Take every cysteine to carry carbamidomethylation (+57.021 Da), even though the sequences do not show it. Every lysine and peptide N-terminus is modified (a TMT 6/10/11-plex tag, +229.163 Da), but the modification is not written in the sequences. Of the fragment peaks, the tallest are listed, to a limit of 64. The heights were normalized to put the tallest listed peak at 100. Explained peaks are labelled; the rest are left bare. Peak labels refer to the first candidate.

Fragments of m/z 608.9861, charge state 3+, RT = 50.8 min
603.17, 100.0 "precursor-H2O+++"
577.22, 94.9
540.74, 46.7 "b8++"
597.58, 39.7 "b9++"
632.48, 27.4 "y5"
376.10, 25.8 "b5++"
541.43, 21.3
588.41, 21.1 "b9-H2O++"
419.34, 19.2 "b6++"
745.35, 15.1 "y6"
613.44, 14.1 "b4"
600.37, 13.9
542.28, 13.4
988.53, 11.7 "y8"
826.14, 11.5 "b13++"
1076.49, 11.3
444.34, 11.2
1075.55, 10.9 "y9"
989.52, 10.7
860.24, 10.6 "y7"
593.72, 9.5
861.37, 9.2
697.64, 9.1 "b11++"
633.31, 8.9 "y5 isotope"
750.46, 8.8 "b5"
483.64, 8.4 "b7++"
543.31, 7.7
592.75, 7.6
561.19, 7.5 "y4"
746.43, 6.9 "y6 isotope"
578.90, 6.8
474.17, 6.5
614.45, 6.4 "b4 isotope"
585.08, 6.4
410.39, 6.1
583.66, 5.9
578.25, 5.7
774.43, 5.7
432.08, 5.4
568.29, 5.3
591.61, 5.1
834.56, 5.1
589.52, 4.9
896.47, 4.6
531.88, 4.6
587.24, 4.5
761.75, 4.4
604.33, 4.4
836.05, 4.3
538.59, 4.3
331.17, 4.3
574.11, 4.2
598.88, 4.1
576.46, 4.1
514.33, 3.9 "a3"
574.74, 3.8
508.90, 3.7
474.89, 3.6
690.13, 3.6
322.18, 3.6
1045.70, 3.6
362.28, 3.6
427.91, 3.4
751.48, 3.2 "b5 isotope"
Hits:
1. IQAAHSQDIAEQER, 99%
Precursor mass error: +2.0 ppm | Bond coverage: 9 of 13 | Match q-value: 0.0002 | Source protein: TBC1 domain family member 31 (PAPYR_2351, A0ABQ8UQ72) | Protein positions: 2851-2864 | Observed mass: 1823.936 Da | Residues the ladder does not order: I1-A4, Q12-E13

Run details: Organism: Paratrimastix pyriformis. The sample: material: cells; tmt channels: differential centrifugation subcellular fractions (LOPIT). The digesting enzyme was trypsin. Spectra were recorded on Orbitrap Fusion using CID fragmentation. Fragments were measured at unit resolution, so match them within 0.5 m/z.